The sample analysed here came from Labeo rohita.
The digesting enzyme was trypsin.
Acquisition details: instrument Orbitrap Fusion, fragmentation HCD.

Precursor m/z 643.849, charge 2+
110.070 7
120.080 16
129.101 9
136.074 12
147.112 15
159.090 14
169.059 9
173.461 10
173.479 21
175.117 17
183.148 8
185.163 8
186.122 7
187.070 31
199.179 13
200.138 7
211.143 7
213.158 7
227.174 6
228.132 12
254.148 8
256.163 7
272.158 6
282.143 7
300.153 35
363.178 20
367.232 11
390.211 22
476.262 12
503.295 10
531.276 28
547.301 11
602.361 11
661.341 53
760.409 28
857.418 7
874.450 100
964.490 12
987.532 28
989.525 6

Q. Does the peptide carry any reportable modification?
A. None to report.

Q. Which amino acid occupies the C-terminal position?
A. Arginine, written R.

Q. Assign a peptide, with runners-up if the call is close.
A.
1. EGLINVNAIGMR: very high

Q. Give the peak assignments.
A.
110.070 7 unassigned
120.080 16 unassigned
129.101 9 unassigned
136.074 12 unassigned
147.112 15 unassigned
159.090 14 unassigned
169.059 9 b2-H2O+
173.461 10 unassigned
173.479 21 unassigned
175.117 17 y1+
183.148 8 unassigned
185.163 8 unassigned
186.122 7 unassigned
187.070 31 b2+
199.179 13 int LI-CO
200.138 7 int IN-CO
211.143 7 unassigned
213.158 7 unassigned
227.174 6 int LI
228.132 12 int IN
254.148 8 unassigned
256.163 7 unassigned
272.158 6 a3+
282.143 7 b3-H2O+
300.153 35 b3+
363.178 20 y3+
367.232 11 unassigned
390.211 22 unassigned
476.262 12 y4+
503.295 10 unassigned
531.276 28 unassigned
547.301 11 y5+
602.361 11 unassigned
661.341 53 y6+
760.409 28 y7+
857.418 7 y8-NH3+
874.450 100 y8+
964.490 12 unassigned
987.532 28 y9+
989.525 6 unassigned